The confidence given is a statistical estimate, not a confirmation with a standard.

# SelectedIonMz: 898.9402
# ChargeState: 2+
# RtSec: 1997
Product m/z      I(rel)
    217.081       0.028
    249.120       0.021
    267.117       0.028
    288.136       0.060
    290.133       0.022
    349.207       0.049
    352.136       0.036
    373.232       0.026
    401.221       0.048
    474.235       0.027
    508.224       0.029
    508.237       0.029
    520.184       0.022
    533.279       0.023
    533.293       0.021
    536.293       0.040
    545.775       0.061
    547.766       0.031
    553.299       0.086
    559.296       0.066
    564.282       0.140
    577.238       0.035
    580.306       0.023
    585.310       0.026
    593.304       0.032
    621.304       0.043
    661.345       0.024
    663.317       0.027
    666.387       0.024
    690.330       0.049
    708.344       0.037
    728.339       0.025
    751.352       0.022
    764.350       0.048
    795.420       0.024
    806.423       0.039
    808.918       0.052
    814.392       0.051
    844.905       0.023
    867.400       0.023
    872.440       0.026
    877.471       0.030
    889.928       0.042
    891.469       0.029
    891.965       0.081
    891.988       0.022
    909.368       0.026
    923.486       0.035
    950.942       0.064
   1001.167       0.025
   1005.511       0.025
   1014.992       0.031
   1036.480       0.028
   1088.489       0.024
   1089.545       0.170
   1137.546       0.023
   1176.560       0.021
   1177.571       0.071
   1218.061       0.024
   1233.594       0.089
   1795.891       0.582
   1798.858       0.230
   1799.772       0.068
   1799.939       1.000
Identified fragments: no ion series assigned
Top hit: not identified

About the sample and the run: The sample was taken from Caulobacter vibrioides NA1000. Recorded for this sample: strain: NA1000; material: whole cells. Protease used: trypsin. Mass spectrometer used: timsTOF Pro.